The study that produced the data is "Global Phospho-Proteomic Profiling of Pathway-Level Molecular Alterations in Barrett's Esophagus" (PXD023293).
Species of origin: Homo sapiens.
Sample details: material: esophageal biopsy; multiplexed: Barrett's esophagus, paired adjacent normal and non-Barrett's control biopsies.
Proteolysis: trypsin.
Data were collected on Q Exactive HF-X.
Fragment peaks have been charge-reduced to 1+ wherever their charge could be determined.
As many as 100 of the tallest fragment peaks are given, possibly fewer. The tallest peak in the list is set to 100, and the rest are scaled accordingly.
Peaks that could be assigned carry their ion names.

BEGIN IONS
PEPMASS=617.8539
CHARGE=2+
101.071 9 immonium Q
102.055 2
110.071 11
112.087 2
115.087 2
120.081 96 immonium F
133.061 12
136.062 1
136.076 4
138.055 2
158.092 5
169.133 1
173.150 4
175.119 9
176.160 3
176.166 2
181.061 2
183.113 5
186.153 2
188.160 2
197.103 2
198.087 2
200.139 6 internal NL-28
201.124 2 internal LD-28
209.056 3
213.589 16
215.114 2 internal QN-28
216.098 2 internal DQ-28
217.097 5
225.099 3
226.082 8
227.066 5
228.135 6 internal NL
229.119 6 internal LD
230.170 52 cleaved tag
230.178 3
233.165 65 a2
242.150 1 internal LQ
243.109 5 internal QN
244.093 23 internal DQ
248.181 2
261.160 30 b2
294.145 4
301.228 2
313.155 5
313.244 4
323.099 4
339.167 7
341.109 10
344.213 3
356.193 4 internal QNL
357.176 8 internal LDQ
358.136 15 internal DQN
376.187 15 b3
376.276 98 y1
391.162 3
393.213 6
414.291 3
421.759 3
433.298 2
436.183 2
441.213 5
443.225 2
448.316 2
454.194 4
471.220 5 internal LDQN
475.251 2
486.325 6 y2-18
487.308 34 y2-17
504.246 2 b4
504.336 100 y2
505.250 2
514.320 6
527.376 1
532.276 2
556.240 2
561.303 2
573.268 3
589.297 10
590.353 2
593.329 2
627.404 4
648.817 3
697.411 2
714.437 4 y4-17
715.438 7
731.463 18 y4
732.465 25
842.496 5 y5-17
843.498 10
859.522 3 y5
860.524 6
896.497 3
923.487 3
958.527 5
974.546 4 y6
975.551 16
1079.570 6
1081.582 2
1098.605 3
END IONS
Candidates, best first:
1) FLDQNLQK(tmt) | confident, 98%
Mods: a TMT 6/10/11-plex tag on K8; Formula: C53[13C]4H92N13[15N]O16; Calculated mass: 1233.6920 Da; Mass error: +1.0 ppm; Backbone bonds with an ion: 5 of 7; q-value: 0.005; Source protein: Desmoplakin (DSP, P15924); Order taken from the database: F1-L2, N5-L6